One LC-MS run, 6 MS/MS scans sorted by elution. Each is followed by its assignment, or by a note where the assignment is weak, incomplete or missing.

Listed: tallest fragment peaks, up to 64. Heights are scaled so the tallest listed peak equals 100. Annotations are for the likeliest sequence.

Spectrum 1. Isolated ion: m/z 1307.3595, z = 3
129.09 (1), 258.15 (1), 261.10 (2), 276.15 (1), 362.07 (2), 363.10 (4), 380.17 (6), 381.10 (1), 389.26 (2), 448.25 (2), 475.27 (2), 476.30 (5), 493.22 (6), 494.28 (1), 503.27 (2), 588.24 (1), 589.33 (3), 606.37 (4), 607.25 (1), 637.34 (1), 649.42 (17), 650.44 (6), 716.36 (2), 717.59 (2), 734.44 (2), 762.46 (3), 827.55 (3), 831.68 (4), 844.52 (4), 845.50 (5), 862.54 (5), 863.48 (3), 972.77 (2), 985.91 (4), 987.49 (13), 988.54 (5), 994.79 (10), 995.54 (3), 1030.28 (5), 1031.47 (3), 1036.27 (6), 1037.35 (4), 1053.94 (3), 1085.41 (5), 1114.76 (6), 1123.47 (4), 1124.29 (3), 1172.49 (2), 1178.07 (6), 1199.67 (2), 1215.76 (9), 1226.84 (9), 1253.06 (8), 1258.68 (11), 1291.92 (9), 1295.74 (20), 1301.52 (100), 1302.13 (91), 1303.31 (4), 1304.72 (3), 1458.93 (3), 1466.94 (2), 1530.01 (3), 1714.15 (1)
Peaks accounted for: y2 +EK 276.15, y3 +I 389.26, y5 +PY 649.42, y6 +L 762.46, y8 +PQ 987.49, y22++ 1291.92, b3 +QNH 380.17, b4 +I 493.22, b5 +L 606.37, b6 +K 734.44, b7 +Q 862.54, b18++ 994.79, b32+++ 1215.76, y1-H2O 129.09, b3-H2O 362.07, b3-NH3 363.10, b4-H2O 475.27, b4-NH3 476.30, b5-NH3 589.33, b7-H2O 844.52, b7-NH3 845.50, b33+++ or y33-H2O+++ 1258.68, b3 isotope 381.10, b4 isotope 494.28, b5 isotope 607.25, y5 isotope 650.44, b7 isotope 863.48, y8 isotope 988.54
Ranked matches:
#1 QNHILKQPALGHPGQRPDKEPNLAYEPQLPYIEK via the M+1 peak (prob. 85%)
Neutral mass: 3919.057 Da (M+1 peak)

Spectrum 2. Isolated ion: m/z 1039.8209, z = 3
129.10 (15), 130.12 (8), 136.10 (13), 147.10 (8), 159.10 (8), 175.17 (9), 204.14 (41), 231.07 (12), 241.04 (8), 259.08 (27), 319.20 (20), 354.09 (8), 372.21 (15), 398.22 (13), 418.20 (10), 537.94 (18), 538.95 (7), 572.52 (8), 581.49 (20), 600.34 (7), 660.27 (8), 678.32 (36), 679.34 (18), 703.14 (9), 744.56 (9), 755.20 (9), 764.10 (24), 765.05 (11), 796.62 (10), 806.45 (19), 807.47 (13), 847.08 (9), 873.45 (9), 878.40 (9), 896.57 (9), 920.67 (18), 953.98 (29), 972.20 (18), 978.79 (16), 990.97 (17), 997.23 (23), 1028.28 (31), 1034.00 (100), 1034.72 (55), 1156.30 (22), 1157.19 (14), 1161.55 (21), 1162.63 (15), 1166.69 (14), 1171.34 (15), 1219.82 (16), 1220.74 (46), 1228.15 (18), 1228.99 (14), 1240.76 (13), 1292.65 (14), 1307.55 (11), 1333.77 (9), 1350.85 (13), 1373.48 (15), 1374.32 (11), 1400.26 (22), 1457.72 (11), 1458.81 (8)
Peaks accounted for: y1 +K 147.10, y2 +G 204.14, y3 +D 319.20, y4 +V 418.20, y6 +PY 678.32, y7 +K 806.45, y9++ +HM 537.94, y10 +S 1161.55, y13++ +YCV 764.10, y20++ 1171.34, y21++ +N 1228.15, y24+++ +LYQ 953.98, b2 +EE 259.08, b3 +L 372.21, b13++ 796.62, b14++ +Y 878.40, b20++ 1220.74, b22++ +PY 1350.85, b23++ +V 1400.26, b24++ +D 1457.72, y1-H2O 129.10, b2-H2O 241.04, b3-H2O 354.09, b7-NH3 873.45, a2 231.07, y10++ or y5 581.49, p-H2O+++ 1034.00, imm. Y 136.10, y6 isotope 679.34, y10 isotope 1162.63
Ranked matches:
#1 EELYQNLTREQ(deam)ADYCVSHMKPYVDGK (prob. 55%)
#2 EELYQNLTREQADYCVSHMKPYVDGK via the M+1 peak (prob. 15%)
#3 EELYQN(deam)LTREQADYCVSHMKPYVDGK (prob. 10%)
Neutral mass: 3116.441 Da

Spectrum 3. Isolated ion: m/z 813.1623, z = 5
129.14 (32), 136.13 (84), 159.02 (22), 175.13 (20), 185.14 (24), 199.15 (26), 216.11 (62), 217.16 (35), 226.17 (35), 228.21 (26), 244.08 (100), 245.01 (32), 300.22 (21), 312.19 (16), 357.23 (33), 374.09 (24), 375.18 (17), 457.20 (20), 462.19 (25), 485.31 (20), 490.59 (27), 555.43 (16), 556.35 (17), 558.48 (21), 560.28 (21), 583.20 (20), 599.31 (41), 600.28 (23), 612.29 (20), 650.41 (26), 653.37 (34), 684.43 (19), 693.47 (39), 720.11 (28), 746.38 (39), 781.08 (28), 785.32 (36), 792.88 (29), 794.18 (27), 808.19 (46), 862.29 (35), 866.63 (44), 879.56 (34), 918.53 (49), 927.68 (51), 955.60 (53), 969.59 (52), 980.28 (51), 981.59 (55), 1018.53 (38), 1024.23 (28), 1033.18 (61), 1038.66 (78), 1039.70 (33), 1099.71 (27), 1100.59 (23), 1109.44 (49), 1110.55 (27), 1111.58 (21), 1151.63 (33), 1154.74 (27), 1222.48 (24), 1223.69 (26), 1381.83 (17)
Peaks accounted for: y1 +R 175.13, y4 +SCP 462.19, y5 +H 599.31, y5++ 300.22, y6 +F 746.38, y8 +SF 980.28, y9 +E 1109.44, y9++ 555.43, y10 +L 1222.48, y11++ +Y 693.47, y26+++ 969.59, b2 +NE 244.08, b3 +L 357.23, b5-NH3 583.20, a2 216.11, imm. Y 136.13, y9 isotope 1110.55
Ranked matches:
#1 NELNEYTQYGHESPSHTSSEINSAYLESFFHSCPR via the M+1 peak (prob. 85%)
Neutral mass: 4060.775 Da (M+1 peak)

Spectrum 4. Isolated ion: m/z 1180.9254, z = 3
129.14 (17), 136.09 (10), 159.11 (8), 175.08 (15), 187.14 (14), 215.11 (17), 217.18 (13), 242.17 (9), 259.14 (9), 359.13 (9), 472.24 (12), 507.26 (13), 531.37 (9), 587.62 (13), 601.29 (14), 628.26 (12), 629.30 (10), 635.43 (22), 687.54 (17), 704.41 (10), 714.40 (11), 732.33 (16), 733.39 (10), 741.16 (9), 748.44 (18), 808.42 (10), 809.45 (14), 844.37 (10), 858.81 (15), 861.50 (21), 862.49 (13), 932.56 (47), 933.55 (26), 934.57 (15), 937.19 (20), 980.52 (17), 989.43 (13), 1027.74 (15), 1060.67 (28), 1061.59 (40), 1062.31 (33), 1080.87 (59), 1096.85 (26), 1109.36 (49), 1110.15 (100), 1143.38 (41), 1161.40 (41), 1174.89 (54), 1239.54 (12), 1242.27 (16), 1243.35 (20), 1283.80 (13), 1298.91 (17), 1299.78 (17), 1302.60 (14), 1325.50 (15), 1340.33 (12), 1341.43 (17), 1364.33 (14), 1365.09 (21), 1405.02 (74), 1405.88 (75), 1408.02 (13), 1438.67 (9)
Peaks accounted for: y1 +R 175.08, y5 507.26, y6 +Q 635.43, y7 +L 748.44, y8 +L 861.50, y9 +A 932.56, y10 +K 1060.67, y11++ +L 587.62, y13++ +AE 687.54, y16++ +VQD 858.81, y20++ 1096.85, y22++ +YK 1242.27, y23++ +L 1298.91, y25++ +PD 1405.02, y28+++ +PFE 1061.59, y30+++ +SG 1109.36, y31+++ +T 1143.38, b2 +IT 215.11, b4 +SG 359.13, b7 +PFE 732.33, b24++ 1340.33, b7-H2O 714.40, a2 187.14, a7 704.41, p-H2O+++ 1174.89, imm. Y 136.09, y8 isotope 862.49, y9 isotope 933.55
Ranked matches:
#1 ITSGPFEPDLYKSEMEVQDAELKALLQSSASR via the M+1 peak (prob. 80%)
#2 ITSGPFEPDLYKSEMEVQ(deam)DAELKALLQSSASR (prob. 5%)
Neutral mass: 3539.754 Da (M+1 peak)

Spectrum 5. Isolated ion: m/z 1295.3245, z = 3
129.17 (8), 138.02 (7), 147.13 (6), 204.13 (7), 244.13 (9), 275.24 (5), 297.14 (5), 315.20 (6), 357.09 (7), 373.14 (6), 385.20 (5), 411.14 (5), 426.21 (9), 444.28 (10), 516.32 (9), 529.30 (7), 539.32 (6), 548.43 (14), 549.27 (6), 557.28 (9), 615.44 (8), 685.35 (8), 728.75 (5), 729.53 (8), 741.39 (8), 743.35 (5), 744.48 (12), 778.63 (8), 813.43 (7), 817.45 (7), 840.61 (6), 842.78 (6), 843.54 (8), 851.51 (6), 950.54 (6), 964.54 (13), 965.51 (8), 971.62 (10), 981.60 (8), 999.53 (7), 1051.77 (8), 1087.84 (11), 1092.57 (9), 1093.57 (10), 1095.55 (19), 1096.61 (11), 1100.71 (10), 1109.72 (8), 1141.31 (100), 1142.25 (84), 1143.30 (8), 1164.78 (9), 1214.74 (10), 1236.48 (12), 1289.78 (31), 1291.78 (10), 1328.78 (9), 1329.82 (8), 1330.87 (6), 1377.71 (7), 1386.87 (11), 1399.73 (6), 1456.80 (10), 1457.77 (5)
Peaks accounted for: y1 +K 147.13, y2 +K 275.24, y4 +LQ 516.32, y5 +V 615.44, y6 +E 744.48, y7 +V 843.54, y8 +Q 971.62, y9 +E 1100.71, y11 +DL 1328.78, y12 +A 1399.73, y13 +G 1456.80, y14++ +V 778.63, y17++ +NEE 964.54, b3 +EAN 315.20, b4 +E 444.28, b5 +L 557.28, b6 +Q 685.35, b7 +Q 813.43, b8 +W 999.53, b20++ 1164.78, y1-H2O 129.17, y3-H2O 385.20, y30-H2O+++ 1141.31, b3-H2O 297.14, b4-H2O 426.21, b5-H2O 539.32, b9-NH3 1095.55, a5 529.30, b9-NH3 isotope 1096.61, y11 isotope 1329.82, y13 isotope 1457.77
Ranked matches:
#1 EANELQQWITEKEAALTNEEVGADLEQVEVLQKK via the M+1 peak (prob. 85%)
Neutral mass: 3882.952 Da (M+1 peak)

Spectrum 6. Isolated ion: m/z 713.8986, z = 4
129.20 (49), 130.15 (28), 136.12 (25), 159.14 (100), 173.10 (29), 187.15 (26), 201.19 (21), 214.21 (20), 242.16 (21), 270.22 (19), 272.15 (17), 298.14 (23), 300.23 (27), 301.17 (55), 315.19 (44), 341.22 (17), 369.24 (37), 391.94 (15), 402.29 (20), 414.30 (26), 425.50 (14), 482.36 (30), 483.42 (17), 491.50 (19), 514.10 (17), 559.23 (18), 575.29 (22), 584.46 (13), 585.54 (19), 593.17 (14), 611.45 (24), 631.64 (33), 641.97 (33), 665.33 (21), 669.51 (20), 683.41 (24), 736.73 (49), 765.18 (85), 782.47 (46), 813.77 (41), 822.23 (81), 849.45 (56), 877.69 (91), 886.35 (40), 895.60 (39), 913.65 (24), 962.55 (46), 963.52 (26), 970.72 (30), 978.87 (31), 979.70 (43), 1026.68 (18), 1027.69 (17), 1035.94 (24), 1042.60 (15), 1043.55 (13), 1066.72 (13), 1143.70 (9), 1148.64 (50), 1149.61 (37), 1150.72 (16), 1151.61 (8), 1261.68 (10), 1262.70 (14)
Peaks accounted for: y3 +PAK 315.19, y4 +S 402.29, y8 849.45, y8++ 425.50, y9 +I 962.55, y10 +W 1148.64, y11 +L 1261.68, y11++ 631.64, y13++ +PL 736.73, y13+++ 491.50, y14++ +G 765.18, y15++ +N 822.23, y16++ +Q 886.35, y17++ +W 978.87, y18++ +L 1035.94, y22+++ 813.77, b2 +TA 173.10, b3 +Q 301.17, b4 +L 414.30, b7 +PTA 683.41, b8 +V 782.47, b9 +L 895.60, y1-H2O 129.20, y3-NH3 298.14, y18-H2O++ 1026.68, b7-H2O 665.33, imm. W 159.14, y9 isotope 963.52, y10 isotope 1149.61
Ranked matches:
#1 TAQLPTAVLWQNGPLLWIHPNVSPAK via the M+1 peak (prob. 75%)
#2 TAQLPTAVLWQN(deam)GPLLWIHPNVSPAK (prob. 20%)
Neutral mass: 2851.565 Da (M+1 peak)

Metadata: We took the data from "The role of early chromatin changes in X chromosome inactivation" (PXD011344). Biological source: Mus musculus. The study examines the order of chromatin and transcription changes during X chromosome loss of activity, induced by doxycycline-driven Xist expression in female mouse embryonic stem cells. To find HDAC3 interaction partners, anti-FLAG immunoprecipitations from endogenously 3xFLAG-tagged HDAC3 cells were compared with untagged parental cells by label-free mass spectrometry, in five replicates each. The sample: strain: TX1072 female embryonic stem cell line or derived clone; material: embryonic stem cell nuclear extract; extract: anti-FLAG immunoprecipitation, on-bead digest. The protein sample was treated with trypsin for digestion. Fragmentation was carried out by HCD, with Orbitrap Fusion as the instrument. Fragment m/z values are accurate only to about 0.5.